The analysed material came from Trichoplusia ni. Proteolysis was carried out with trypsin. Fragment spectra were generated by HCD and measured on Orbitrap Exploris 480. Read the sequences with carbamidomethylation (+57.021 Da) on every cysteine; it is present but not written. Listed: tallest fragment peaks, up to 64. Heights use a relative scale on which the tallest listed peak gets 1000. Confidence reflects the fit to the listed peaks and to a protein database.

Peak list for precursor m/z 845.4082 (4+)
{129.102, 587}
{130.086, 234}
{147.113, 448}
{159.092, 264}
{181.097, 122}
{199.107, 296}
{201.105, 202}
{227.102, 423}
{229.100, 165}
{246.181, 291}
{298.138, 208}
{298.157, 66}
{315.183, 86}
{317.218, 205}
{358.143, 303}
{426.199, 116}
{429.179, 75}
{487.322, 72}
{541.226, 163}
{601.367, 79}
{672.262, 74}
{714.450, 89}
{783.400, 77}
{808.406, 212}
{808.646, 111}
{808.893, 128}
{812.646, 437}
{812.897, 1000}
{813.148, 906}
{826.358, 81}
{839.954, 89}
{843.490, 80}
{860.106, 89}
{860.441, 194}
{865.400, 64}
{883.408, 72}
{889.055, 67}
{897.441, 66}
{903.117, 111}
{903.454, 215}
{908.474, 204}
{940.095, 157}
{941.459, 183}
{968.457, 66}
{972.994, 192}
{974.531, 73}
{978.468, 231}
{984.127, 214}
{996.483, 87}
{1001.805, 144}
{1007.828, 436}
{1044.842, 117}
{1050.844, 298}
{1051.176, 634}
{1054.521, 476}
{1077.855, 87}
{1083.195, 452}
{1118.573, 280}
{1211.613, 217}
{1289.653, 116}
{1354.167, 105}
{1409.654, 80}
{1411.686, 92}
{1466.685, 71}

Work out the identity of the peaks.
147.113 (y1), 246.181 (y2), 317.218 (y3), 487.322 (y5), 601.367 (y6), 714.450 (y7), 843.490 (y8), 974.531 (y9), 783.400 (y13 2+), 908.474 (y15 2+), 972.994 (y16 2+), 1054.521 (y17 2+), 1118.573 (y18 2+), 1211.613 (y19 2+), 1289.653 (y21 2+), 860.106 (y21 3+), 1354.167 (y22 2+), 903.117 (y22 3+), 1411.686 (y23 2+), 941.459 (y23 3+), 1007.828 (y25 3+), 1050.844 (y26 3+), 1083.195 (y27 3+), 812.646 (y27 4+), 229.100 (b2), 358.143 (b3), 429.179 (b4), 672.262 (b6), 889.055 (b21 3+), 129.102 (y1-H2O), 130.086 (y1-NH3), 201.105 (a2), 199.107 (internal-PE-CO), 227.102 (internal-PE), 298.138 (internal-PEA), 315.183 (internal-WK), 426.199 (internal-PEAQ), 541.226 (internal-PEAQD), 159.092 (imm. W), 812.897 (y27 4+ isotope), 813.148 (y27 4+ 2nd isotope), 860.441 (y21 3+ isotope), 903.454 (y22 3+ isotope), 1051.176 (y26 3+ isotope)

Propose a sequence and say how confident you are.
MPEAQDEGVWKYEHLRQFCMELNGLAVK
ID confidence: 99%